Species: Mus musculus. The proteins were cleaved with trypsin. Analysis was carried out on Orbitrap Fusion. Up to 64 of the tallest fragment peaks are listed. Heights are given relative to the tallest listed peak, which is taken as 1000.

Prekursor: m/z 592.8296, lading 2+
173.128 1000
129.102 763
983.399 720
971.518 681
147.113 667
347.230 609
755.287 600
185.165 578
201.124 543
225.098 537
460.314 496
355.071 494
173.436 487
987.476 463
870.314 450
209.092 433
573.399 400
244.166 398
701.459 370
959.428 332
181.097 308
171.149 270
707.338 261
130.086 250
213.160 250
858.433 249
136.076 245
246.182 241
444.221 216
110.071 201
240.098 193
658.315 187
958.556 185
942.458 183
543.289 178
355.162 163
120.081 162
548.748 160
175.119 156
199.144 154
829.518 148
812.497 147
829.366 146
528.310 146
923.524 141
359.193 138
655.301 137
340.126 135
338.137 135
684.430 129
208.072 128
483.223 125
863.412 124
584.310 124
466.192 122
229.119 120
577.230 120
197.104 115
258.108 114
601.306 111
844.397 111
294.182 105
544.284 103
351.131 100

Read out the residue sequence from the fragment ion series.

Since the precursor at m/z 592.8296 has charge 2+, its neutral mass is 1183.645 Da.

y series (read from the C-terminus; start 19.018, water plus a proton):
y1 147.113: +128.095 = K
y2 246.182: +99.069 = V
y3 347.230: +101.048 = T
y4 460.314: +113.084 = L/I
y5 573.399: +113.085 = L/I
y6 701.459: +128.060 = Q
y7 829.518: +128.059 = Q
y8 958.556: +129.038 = E
From the last y ion to the intact peptide (MH+): 226.10 = maybe E + P; order not shown

The steps fix <gap 226.10>EQQLLTVK, where a mass stands for residues that they leave open. Read L as L or I.

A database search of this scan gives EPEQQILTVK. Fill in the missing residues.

Gap 226.10 -> EP (226.095)
Peptide mass: 1183.645 Da (calculated).

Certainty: 0.99
Annotated peaks: 147.113 = y1, 246.182 = y2, 347.230 = y3, 460.314 = y4, 573.399 = y5, 701.459 = y6, 829.518 = y7, 958.556 = y8, 528.310 = y9^2, 129.102 = y1-18, 130.086 = y1-17, 684.430 = y6-17, 812.497 = y7-17, 209.092 = b2-18, 338.137 = b3-18, 466.192 = b4-18, 707.338 = b6-18, 355.162 = internal PEQ, 483.223 = internal PEQQ